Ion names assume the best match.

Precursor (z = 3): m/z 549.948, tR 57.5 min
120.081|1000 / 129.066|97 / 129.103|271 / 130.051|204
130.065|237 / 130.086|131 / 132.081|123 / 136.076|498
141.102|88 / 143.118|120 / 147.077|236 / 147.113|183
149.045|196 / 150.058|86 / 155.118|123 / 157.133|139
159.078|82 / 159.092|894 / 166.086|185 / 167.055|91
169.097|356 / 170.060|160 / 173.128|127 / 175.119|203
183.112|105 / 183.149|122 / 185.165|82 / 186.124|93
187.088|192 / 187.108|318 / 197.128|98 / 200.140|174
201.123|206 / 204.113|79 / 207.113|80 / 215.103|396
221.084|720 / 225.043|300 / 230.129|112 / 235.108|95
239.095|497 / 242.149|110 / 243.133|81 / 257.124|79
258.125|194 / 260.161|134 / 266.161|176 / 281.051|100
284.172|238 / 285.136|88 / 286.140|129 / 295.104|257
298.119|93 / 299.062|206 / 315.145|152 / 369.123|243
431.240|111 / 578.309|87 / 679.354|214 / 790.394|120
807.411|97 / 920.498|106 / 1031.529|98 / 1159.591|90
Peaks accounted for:
147.113,y1 +K
284.172,y2 +H
431.240,y3 +F
578.309,y4 +F
679.354,y5 +T
807.411,y6 +Q
920.498,y7 +L
215.103,b2 +VD
286.140,b3 +A
129.103,y1-18
130.086,y1-17
266.161,y2-18
790.394,y6-17
1031.529,y8-17
1159.591,y9-17
187.108,a2
120.081,F immonium
159.092,W immonium
Best candidate: VDAWQQLQTFFHK
Match confidence: 99%
Modified residues: none
Formula: C78H110N20O20
Share of listed intensity explained: 37%
Backbone bonds with an ion: 9 of 12
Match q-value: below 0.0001
Protein: Acyl-coenzyme A thioesterase 2, mitochondrial (Acot2, Q9QYR9)
Position in protein: 435-447

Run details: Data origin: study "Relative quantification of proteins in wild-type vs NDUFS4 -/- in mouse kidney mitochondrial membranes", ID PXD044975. The sample originates from Mus musculus. Sample conditions: material: kidney mitochondrial membranes; genotype: wild type; health: healthy; time: age 4-5 weeks. Peptides were generated by digestion with trypsin. The measurements used Q Exactive HF as the mass spectrometer and HCD for fragmentation.